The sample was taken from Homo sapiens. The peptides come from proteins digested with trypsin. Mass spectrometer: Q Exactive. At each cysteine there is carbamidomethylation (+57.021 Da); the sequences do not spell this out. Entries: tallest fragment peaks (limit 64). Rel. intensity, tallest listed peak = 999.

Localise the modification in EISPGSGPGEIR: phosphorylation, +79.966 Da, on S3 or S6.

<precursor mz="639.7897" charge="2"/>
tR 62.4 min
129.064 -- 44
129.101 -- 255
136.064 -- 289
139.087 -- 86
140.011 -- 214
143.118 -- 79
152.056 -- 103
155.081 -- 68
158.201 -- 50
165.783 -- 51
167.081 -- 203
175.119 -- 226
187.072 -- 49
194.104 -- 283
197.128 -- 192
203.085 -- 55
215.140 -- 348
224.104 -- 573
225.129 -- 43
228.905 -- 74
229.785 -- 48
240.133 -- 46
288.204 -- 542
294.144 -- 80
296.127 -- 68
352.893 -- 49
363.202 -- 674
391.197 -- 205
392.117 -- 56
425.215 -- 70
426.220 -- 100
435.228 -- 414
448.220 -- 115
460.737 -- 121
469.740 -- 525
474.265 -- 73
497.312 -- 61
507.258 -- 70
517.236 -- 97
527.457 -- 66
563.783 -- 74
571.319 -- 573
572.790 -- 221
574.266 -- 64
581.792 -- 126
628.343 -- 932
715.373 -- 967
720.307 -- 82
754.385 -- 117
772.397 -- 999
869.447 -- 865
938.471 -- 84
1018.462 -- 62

The position is S3, as in EIS(+79.97)PGSGPGEIR. On the basis of y7 at 715.373, y8 at 772.397 and y9 at 869.447, the site that fits is S3, not S6.

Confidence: 99%
Peak identities:
- internal PG, 155.081
- y1, 175.119
- internal GE, 187.072
- a2, 215.140
- y2, 288.204
- b3-H2O, 392.117
- y9-H2O(2+), 426.220
- y9(2+), 435.228
- y10-H3PO4(2+), 469.740
- y4, 474.265
- y5, 571.319
- y6, 628.343
- y7, 715.373
- y8-H2O, 754.385
- y8, 772.397
- y9, 869.447
- y10-H3PO4, 938.471